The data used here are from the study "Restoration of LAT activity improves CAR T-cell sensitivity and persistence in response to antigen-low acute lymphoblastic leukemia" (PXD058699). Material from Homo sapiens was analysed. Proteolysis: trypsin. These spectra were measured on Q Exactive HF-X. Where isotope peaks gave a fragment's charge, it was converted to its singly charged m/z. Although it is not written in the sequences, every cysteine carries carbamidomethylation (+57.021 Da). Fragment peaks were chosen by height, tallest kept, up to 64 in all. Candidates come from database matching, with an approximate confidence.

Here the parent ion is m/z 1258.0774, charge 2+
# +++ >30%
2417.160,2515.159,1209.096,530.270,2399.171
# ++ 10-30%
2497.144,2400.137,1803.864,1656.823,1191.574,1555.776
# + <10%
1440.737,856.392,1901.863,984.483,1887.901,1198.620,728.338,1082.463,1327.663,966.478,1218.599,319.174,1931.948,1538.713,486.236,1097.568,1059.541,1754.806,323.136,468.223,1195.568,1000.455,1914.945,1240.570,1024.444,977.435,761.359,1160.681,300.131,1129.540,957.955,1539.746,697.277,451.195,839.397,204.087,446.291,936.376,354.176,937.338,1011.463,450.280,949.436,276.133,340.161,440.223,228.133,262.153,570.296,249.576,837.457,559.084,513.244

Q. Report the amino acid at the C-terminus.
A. Arginine [R].

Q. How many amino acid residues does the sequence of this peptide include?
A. Residues: 23.

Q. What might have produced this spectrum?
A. GGGQSVQFTDIETLKQES(+79.97)PNGSR, secure, 99%

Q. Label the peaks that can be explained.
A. precursor = 2515.159, precursor-H3PO4^2 = 1209.096, y5 = 530.270, y16-H3PO4 = 1803.864, y15-H3PO4 = 1656.823, y14-H3PO4 = 1555.776, y13-H3PO4 = 1440.737, y8-H3PO4 = 856.392, y16 = 1901.863, y9-H3PO4 = 984.483, b18-H3PO4 = 1887.901, y11-H3PO4 = 1198.620, y7-H3PO4 = 728.338, y9 = 1082.463, y12-H3PO4 = 1327.663, y17-H3PO4^2 = 966.478, y3 = 319.174, y17-H3PO4 = 1931.948, y13 = 1538.713, b6 = 486.236, y10-H3PO4 = 1097.568, y19-H3PO4^2 = 1059.541, y15 = 1754.806, b6-H2O = 468.223, y10 = 1195.568, b10 = 977.435, b8 = 761.359, b4 = 300.131, y6 = 697.277, y8-NH3 = 937.338, a10 = 949.436, internal QF = 276.133, internal VQ = 228.133, y2 = 262.153, y5-NH3 = 513.244

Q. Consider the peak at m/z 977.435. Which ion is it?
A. The identity of the m/z 977.435 peak is b10: the first 10 residues (GGGQSVQFTD), charge 1+.

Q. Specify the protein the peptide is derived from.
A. Kinesin-like protein KIF23 (KIF23, Q02241), residues 885 to 907.

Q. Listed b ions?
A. b4, b6, b8 and b10.